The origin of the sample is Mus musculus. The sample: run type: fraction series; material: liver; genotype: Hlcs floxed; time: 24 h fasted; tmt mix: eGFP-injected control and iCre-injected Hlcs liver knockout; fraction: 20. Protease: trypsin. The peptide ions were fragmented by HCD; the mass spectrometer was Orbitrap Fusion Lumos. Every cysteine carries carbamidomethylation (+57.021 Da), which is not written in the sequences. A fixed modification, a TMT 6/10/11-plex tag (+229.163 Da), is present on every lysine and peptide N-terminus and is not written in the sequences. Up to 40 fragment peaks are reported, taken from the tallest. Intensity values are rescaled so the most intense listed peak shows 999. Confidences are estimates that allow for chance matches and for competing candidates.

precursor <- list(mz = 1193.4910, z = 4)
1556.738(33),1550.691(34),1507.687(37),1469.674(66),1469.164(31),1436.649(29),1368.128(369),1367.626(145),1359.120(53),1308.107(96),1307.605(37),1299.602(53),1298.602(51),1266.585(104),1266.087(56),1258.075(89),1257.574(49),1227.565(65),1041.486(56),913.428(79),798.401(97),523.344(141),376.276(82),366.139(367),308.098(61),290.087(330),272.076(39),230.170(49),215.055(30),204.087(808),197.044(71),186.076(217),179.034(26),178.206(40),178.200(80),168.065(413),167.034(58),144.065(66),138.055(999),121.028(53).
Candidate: EGNCSAQSGLAWQDCDFK carrying about 2239 Da of N-glycan of unsettled composition, taking the precursor as the M+1 isotope peak - highly likely, 90%
Explained peaks: [(138.055, "HexNAc fragment"), (144.065, "HexNAc fragment"), (168.065, "HexNAc-2H2O"), (186.076, "HexNAc-H2O"), (204.087, "HexNAc"), (230.170, "tag ion"), (366.139, "HexHexNAc"), (376.276, "y1"), (523.344, "y2"), (798.401, "y4"), (913.428, "y5"), (1041.486, "y6"), (1227.565, "y7"), (1266.087, "Y0²⁺"), (1266.585, "Y0²⁺ M+1"), (1298.602, "y8"), (1299.602, "y8 M+1"), (1367.626, "Y1²⁺"), (1368.128, "Y1²⁺ M+1"), (1469.164, "Y2²⁺"), (1469.674, "Y2²⁺ M+1")]